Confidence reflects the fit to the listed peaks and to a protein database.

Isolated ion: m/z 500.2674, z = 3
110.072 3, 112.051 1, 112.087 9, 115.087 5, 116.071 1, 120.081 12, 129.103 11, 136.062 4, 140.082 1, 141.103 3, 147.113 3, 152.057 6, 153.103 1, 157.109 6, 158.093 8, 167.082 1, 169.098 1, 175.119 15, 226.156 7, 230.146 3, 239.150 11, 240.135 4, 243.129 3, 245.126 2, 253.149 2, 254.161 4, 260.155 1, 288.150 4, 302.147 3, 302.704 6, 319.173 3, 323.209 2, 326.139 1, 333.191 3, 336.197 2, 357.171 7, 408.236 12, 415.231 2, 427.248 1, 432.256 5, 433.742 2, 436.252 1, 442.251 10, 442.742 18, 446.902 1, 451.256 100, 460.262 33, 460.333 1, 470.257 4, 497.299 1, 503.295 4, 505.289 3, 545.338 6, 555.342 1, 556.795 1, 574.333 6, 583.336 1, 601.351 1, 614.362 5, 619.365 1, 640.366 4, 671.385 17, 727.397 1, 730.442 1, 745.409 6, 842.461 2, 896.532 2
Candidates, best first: {"RPAT[Phospho]PPKPAAVGTR": 0.99}
Modified residues: phosphorylation on T4
Chemical formula: C62H108N21O20P
Monoisotopic mass: 1497.7817 Da
Error: -0.9 ppm
Matched intensity: 26%
Cleavages seen: 9 of 13
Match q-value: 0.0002
Protein match: Helicase swr-1 (crf1-1, Q7S133)
Location: 285-298
Organism: Neurospora crassa
Neutral mass: 1497.780 Da
Residues the ladder does not order: R1-P2, A3-T4, P6-K7, G12-T13
Fragment assignments:
- y1 +R, 175.119
- y3 +GT, 333.191
- y4 +V, 432.256
- y5 +A, 503.295
- y6 +A, 574.333
- y7 +P, 671.385
- y7²⁺, 336.197
- y9 +PK, 896.532
- y10²⁺ +P, 497.299
- b2 +RP, 254.161
- y1-H2O, 157.109
- y1-NH3, 158.093
- y4-NH3, 415.231
- b4-H3PO4, 408.236
- b5-H3PO4, 505.289
- b5-H3PO4²⁺, 253.149
- b7-H3PO4, 730.442
- internal-PAA, 240.135
- internal-PPK, 323.209
- imm. R-NH3, 112.087

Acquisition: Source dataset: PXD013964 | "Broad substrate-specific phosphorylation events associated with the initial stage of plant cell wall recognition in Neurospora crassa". Source organism: Neurospora crassa. Experimental condition: strain: FGSC 2489; genotype: wild type; medium: Vogel's salts, pre-grown on 2% sucrose; treatment: D-galacturonic acid + L-rhamnose; dose: 1 mM each; time: 2 minute; extract: IMAC phosphopeptide enrichment. Digestion protease: trypsin. For these measurements the instrument was Q Exactive.